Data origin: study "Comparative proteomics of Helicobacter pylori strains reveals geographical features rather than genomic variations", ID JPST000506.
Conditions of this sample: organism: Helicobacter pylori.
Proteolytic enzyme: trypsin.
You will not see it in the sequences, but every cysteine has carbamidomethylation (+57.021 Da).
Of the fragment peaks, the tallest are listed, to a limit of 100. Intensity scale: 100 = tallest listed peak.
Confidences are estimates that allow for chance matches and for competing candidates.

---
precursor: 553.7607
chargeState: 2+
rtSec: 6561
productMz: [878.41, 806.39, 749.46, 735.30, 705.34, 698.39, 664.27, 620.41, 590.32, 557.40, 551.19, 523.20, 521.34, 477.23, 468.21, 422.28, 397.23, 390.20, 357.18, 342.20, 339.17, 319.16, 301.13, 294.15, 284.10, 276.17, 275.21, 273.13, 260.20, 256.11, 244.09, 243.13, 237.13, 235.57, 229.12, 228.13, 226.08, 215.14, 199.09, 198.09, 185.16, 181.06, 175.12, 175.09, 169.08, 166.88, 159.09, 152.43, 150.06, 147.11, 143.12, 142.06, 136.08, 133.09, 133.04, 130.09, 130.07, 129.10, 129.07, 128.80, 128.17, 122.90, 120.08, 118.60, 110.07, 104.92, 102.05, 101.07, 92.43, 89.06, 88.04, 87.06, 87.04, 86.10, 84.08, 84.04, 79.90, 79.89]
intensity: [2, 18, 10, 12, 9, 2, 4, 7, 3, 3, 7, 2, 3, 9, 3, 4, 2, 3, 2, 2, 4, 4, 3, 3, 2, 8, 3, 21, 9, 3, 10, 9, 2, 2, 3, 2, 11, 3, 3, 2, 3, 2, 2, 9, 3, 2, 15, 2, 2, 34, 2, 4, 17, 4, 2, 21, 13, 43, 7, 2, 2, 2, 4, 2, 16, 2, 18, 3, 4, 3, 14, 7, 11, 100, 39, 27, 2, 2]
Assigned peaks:
imm. E-H2O	84.04
imm. K-NH3	84.08
imm. L/I	86.10
a1	87.06
imm. D	88.04
imm. E	102.05
y1-H2O	129.10
y1-NH3	130.09
y1	147.11
imm. W	159.09
a2	273.13
b2-NH3	284.10
b2	301.13
y3	319.16
y4	390.20
y5	477.23
y6	590.32
y8	806.39
Best candidate: NWSEISAGDK (0.98)
Modifications: none
Precursor error: +2.6 ppm
Share of listed intensity explained: 58%
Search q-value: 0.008
From protein: Chemotaxis signal transduction protein CheV (EC547_03090, A0AB37V0T7)
Organism: Helicobacter pylori
Apparently also in the isolation window: ENLEVVFKK/2 at m/z 553.32, with b2 244.09, y2 275.21, b3 357.18, y3 422.28, y4 521.34, y5 620.41, y6 749.46